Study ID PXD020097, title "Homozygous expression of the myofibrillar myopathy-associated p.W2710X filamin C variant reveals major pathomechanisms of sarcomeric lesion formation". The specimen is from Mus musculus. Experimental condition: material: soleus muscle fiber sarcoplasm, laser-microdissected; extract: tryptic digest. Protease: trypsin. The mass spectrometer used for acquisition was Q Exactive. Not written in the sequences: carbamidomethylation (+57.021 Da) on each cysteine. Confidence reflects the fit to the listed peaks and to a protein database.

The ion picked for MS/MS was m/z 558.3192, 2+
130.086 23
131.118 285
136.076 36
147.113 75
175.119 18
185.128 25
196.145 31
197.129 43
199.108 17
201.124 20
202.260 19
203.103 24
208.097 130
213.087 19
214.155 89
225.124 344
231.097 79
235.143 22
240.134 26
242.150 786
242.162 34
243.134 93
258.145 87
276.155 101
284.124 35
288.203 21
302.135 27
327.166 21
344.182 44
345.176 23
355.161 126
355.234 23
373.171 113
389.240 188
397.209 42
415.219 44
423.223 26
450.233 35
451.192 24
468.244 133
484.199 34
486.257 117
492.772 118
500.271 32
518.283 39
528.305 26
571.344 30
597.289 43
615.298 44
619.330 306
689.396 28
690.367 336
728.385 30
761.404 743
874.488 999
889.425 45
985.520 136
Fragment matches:
147.11 y1
276.16 y2
389.24 y3
518.28 y4
619.33 y5
690.37 y6
761.40 y7
874.49 y8
242.15 b2
355.23 b3
130.09 y1-NH3
258.15 y2-H2O
500.27 y4-H2O
985.52 y9-NH3
492.77 y9-H2O²⁺
225.12 b2-NH3
214.16 a2
185.13 int IA
203.10 int TE-CO
213.09 int TE-H2O
231.10 int TE
243.13 int EL
284.12 int ATE-H2O
302.14 int ATE
344.18 int TEL
373.17 int AATE
415.22 int ATEL
Leading candidate: LQIAATELEK
Confidence: 0.99
Could also be: none
PTMs: none; Formula: C49H86N12O17; Error: +0.4 ppm; Source protein: Troponin I, fast skeletal muscle (Tnni2, P13412); Protein positions: 23-32; Observed mass: 1114.624 Da; Cleavage: one end was not made by the enzyme